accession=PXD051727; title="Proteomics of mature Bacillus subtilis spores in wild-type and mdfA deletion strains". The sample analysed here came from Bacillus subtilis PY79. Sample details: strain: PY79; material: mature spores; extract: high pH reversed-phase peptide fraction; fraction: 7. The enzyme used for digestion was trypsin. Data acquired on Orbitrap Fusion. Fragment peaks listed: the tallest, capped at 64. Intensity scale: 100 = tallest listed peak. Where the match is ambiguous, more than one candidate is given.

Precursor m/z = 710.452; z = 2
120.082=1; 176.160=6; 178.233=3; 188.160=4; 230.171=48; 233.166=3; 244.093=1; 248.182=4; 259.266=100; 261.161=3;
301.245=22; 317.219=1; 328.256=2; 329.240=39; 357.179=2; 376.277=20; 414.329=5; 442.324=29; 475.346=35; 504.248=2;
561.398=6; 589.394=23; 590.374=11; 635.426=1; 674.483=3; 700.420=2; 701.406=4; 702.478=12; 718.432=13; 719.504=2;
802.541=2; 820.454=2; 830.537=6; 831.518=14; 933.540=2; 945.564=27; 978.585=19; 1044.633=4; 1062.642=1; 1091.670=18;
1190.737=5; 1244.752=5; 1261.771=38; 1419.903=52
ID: [+229.1629]-VIFLQDVK[+229.1629] - confident, 99%
PTMs: a TMT 6/10/11-plex tag on the N-terminus and a TMT 6/10/11-plex tag on K8 | Elemental formula: C62[13C]8H116N12[15N]2O16 | Monoisotopic mass: 1418.8903 Da | Share of listed intensity explained: 71% | Protein: Large ribosomal subunit protein bL9 (rplI, P37437) | Residues: 3-10 | Organism: Bacillus subtilis
Peak labels: {"imm F": 120.082, "cleaved tag": 230.171, "internal IF-CO": 233.166, "internal QD": 244.093, "internal IF": 261.161, "a1": 301.245, "b1": 329.240, "internal LQD": 357.179, "y1": 376.277, "a2": 414.329, "b2": 442.324, "y2": 475.346, "internal FLQD": 504.248, "a3": 561.398, "b3": 589.394, "y3": 590.374, "a4": 674.483, "y4-H2O": 700.420, "y4-NH3": 701.406, "b4": 702.478, "y4": 718.432, "a5": 802.541, "b5": 830.537, "y5": 831.518, "b6": 945.564, "y6": 978.585, "b7": 1044.633, "y7": 1091.670, "prec": 1419.903}